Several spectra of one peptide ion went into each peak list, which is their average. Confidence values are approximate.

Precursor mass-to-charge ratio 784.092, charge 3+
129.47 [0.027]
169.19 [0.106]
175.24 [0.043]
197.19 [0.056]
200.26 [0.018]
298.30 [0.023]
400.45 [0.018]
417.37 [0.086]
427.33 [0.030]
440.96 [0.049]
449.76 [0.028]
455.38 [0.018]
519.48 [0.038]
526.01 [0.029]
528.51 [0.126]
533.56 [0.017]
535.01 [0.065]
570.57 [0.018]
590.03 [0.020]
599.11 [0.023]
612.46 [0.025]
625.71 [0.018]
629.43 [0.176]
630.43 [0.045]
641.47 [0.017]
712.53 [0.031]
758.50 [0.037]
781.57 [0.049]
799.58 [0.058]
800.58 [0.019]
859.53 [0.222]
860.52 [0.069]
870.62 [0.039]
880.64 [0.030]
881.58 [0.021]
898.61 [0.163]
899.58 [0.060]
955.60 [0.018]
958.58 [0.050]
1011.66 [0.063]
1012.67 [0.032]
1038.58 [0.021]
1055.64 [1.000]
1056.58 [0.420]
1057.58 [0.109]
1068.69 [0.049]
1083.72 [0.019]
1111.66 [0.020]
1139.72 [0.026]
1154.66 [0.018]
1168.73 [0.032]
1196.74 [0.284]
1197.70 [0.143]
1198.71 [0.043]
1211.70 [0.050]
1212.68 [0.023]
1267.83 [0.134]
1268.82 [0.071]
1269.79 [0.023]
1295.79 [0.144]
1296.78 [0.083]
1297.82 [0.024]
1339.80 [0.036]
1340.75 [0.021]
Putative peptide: LREELASVLGAGVPVTEPDLER [99%]
Mods: none
Chemical formula: C102H172N28O35
Monoisotopic mass: 2349.2540 Da
Intensity explained: 83%
Bonds covered: 15 of 21
Peak labels: 1055.64 -> y9; 1056.58 -> y9 M+1; 1196.74 -> b12; 859.53 -> y7; 629.43 -> y5; 898.61 -> b8; 1295.79 -> b13; 1197.70 -> b12 M+1; 1267.83 -> a13; 528.51 -> y9^2+ or b4; 417.37 -> y3; 1296.78 -> b13 M+1; 860.52 -> y7 M+1; 535.01 -> b10^2+; 1011.66 -> b9; 899.58 -> b8 M+1; 799.58 -> b7; 958.58 -> y8; 1211.70 -> y11; 1068.69 -> b10; 781.57 -> b7-18; 630.43 -> y5 M+1; 175.24 -> y1; 870.62 -> a8; 758.50 -> y6; 1339.80 -> y13; 1012.67 -> b9 M+1; 712.53 -> b6; 880.64 -> b8-18; 449.76 -> b8^2+; 1139.72 -> b11; 612.46 -> y5-17; 599.11 -> b12^2+; 1212.68 -> y11 M+1; 1340.75 -> y13 M+1; 1038.58 -> y9-17; 590.03 -> b12-18^2+; 800.58 -> b7 M+1; 1154.66 -> y10; 641.47 -> b5

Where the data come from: Source organism: Zea mays. MS/MS fragmentation: HCD. Fragment m/z values are accurate only to about 0.5.